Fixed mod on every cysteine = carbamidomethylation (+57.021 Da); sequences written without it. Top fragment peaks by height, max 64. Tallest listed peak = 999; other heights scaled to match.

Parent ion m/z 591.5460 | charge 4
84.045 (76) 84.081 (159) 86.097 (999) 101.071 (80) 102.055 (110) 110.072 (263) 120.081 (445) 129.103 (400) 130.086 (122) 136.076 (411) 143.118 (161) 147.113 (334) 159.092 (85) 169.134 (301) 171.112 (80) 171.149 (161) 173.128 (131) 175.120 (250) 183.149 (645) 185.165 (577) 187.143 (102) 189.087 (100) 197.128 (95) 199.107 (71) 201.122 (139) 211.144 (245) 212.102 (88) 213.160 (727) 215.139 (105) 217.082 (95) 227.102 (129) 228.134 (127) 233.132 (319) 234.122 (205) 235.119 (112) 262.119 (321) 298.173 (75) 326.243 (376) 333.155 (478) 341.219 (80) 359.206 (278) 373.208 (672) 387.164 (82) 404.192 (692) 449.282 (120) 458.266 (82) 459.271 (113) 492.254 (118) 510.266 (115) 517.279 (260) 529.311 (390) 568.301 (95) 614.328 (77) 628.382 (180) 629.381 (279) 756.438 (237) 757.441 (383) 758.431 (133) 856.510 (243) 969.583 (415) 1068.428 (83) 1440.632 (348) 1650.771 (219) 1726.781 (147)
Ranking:
#1 NFAAIPVPLSEEDGYHIHPEK 99%
Mods: none; Monoisotopic mass: 2362.1594 Da; Share of listed intensity explained: 44%; Bond coverage: 10 of 20; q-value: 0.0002; From protein: Aminotransferase class I/classII large domain-containing protein (SMACR_07234, A0A8S8ZL35); Residues: 201-221
Peak annotations: [(84.045, "E-H2O immonium"), (84.081, "K-NH3 immonium"), (86.097, "L/I immonium"), (102.055, "E immonium"), (110.072, "H immonium"), (120.081, "F immonium"), (129.103, "y1-H2O"), (130.086, "y1-NH3"), (136.076, "Y immonium"), (147.113, "y1"), (234.122, "a2"), (262.119, "b2"), (333.155, "b3"), (373.208, "y3"), (387.164, "b4-NH3"), (404.192, "b4"), (492.254, "y4-H2O"), (510.266, "y4"), (517.279, "b5"), (614.328, "b6"), (1440.632, "y12"), (1650.771, "y14")]

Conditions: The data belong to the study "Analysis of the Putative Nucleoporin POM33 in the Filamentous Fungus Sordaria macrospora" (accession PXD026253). Taxon: Sordaria macrospora. Sample conditions: material: mycelium; medium: biomalt maize medium (BMM), liquid; time: 3 days growth; extract: anti-TagRFP-T pulldown, in-gel tryptic digest. Protease used: trypsin. Mass spectrometer: Q Exactive HF. These are deconvoluted peaks, so an ion of higher charge, the precursor included, can appear at its 1+ m/z.